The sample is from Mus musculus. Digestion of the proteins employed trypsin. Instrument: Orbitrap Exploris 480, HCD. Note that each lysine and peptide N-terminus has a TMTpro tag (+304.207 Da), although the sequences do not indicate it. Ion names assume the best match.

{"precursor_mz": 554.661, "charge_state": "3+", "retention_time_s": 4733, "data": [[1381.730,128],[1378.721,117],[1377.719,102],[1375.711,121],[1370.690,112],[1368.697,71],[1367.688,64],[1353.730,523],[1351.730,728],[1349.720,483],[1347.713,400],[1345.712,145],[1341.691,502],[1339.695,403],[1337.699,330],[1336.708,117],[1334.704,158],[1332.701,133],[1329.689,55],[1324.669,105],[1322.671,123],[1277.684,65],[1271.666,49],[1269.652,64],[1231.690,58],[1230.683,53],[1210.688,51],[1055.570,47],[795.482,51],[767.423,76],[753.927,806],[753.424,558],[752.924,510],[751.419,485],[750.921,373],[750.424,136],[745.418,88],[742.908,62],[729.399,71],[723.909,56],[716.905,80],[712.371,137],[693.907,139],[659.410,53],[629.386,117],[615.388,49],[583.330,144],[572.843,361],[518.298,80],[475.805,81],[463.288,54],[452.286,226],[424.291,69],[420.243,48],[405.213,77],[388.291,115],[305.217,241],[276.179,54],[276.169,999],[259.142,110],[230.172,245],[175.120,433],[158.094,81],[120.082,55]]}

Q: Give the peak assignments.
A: imm. F (120.082), y1-NH3 (158.094), y1 (175.120), y2-NH3 (259.142), y2 (276.169), tag ion (305.217), y3 (405.213), a1 (424.291), b1 (452.286), y5++ (475.805), y4 (518.298), b4++ (572.843), b2 (583.330), b5++ (629.386), b6++ (693.907), b3 (712.371), y7 (1210.688)

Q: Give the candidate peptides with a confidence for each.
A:
* FMEKLETR (0.99)

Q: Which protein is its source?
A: Exocyst complex component 6B (Exoc6b, A6H5Z3), residues 48 to 55.

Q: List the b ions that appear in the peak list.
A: b1, b2, b3, b4, b5 and b6.